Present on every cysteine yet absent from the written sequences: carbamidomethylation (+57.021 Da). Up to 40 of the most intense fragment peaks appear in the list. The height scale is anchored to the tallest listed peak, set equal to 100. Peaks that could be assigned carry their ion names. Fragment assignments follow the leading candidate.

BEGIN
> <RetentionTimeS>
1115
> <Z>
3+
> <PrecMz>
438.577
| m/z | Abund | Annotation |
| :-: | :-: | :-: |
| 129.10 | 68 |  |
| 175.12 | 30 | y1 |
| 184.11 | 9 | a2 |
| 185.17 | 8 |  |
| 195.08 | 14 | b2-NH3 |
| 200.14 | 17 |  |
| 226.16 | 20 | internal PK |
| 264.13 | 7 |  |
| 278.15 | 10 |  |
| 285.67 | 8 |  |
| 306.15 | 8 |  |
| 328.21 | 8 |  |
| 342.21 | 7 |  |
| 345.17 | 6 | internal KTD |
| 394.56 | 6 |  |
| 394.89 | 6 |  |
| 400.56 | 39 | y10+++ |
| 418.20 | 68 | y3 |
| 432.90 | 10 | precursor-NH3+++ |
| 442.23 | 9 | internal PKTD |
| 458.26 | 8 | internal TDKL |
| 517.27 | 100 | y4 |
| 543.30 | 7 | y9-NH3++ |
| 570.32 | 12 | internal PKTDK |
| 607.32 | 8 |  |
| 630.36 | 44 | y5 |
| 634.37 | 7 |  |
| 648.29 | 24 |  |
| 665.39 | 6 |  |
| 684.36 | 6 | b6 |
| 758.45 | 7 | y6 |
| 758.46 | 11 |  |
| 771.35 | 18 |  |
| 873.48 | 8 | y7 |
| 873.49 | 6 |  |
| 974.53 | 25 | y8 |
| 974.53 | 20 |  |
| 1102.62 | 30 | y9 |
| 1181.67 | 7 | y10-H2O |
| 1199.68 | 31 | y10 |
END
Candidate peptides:
- NPKTDKLVNER [99%]
Modified residues: none; Chemical formula: C55H96N18O19; Monoisotopic mass: 1312.7099 Da; Explained intensity: 66%; Cleavages seen: 9 of 10; Measured neutral mass: 1312.709 Da; Residues whose order the peaks leave open: N9-E10

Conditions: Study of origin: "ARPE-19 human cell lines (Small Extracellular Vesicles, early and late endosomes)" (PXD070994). The origin of the sample is Homo sapiens. The peptides result from digestion with trypsin. For these measurements the instrument was Q Exactive HF.